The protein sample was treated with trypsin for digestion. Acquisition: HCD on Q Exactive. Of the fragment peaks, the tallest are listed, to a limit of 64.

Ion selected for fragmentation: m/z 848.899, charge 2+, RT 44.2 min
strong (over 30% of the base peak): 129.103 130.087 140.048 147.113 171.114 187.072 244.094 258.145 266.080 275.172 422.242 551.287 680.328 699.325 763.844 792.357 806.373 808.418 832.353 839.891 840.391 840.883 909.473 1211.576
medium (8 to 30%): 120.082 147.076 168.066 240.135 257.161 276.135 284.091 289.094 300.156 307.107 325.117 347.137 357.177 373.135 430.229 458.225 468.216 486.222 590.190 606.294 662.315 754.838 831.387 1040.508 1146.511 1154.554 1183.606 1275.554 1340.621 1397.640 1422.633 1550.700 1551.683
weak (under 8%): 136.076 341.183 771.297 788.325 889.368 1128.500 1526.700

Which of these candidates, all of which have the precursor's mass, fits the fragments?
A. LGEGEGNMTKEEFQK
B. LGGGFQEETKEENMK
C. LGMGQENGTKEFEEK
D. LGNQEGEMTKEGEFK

The answer is LGEGEGNMTKEEFQK, option A. For the b and y ions, the match counts are 27 for A, 6 for B, 6 for C and 6 for D.

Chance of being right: 99%
Interpreted peaks: {"120.08": "Imm-F", "129.10": "y1-H2O+", "130.09": "y1-NH3+", "147.11": "y1+", "171.11": "b2+", "187.07": "int. GE", "244.09": "int. GEG", "257.16": "y2-H2O+", "258.15": "y2-NH3+", "275.17": "y2+", "276.14": "int. FQ", "300.16": "b3+", "347.14": "int. NMT", "357.18": "b4+", "373.14": "int. GEGE", "422.24": "y3+", "458.23": "a5+", "468.22": "b5-H2O+", "486.22": "b5+", "551.29": "y4+", "606.29": "y10++", "662.32": "y5-H2O+", "680.33": "y5+", "699.33": "y12++", "754.84": "y13-H2O++", "763.84": "y13++", "771.30": "b8-NH3+", "788.33": "b8+", "792.36": "y14++", "808.42": "y6+", "839.89": "p-H2O++", "840.39": "p-NH3++", "889.37": "b9+", "909.47": "y7+", "1040.51": "y8+", "1128.50": "b11-H2O+", "1146.51": "b11+", "1154.55": "y9+", "1211.58": "y10+", "1275.55": "b12+", "1340.62": "y11+", "1397.64": "y12+", "1422.63": "b13+", "1526.70": "y13+", "1550.70": "b14+"}